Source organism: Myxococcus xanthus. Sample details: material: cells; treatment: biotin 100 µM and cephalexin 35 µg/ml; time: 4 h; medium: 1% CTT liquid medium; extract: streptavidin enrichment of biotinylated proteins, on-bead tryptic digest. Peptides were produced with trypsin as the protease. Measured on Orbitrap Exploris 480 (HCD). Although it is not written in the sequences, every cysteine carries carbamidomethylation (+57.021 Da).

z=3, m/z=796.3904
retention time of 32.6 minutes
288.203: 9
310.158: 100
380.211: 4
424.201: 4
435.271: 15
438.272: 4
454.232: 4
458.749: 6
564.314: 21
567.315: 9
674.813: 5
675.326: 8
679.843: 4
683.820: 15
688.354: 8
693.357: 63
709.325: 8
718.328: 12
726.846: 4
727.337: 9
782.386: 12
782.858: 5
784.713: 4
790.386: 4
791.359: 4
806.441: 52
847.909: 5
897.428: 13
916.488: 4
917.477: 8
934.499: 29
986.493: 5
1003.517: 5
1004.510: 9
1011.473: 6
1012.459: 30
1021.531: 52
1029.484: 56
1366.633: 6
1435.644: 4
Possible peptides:
  IPLNESQDDK[+226.0776]SQIEEFIR (prob. 90%)
Modifications: biotinylation on K10
Formula: C103H163N27O36S
Share of listed intensity explained: 66%
Cleavages seen: 11 of 17
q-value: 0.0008
Residues whose order the peaks leave open: I1-N4, S6-D8, I17-R18
Annotation:
288.203: 9 y2
310.158: 100 unknown
380.211: 4 unknown
424.201: 4 unknown
435.271: 15 y3
438.272: 4 b4
454.232: 4 internal PLNE
458.749: 6 y7-H2O^2+
564.314: 21 y4
567.315: 9 b5
674.813: 5 b10-H2O^2+
675.326: 8 unknown
679.843: 4 y9-NH3^2+
683.820: 15 b10^2+
688.354: 8 y9^2+
693.357: 63 y5
709.325: 8 unknown
718.328: 12 b11-H2O^2+
726.846: 4 unknown
727.337: 9 b11^2+
782.386: 12 unknown
782.858: 5 b12-NH3^2+
784.713: 4 unknown
790.386: 4 precursor-H2O^3+
791.359: 4 b12^2+
806.441: 52 y6
847.909: 5 b13^2+
897.428: 13 b8
916.488: 4 y7-H2O
917.477: 8 y7-NH3
934.499: 29 y7
986.493: 5 unknown
1003.517: 5 y8-H2O
1004.510: 9 y8-NH3
1011.473: 6 unknown
1012.459: 30 b9
1021.531: 52 y8
1029.484: 56 unknown
1366.633: 6 b10
1435.644: 4 b11-H2O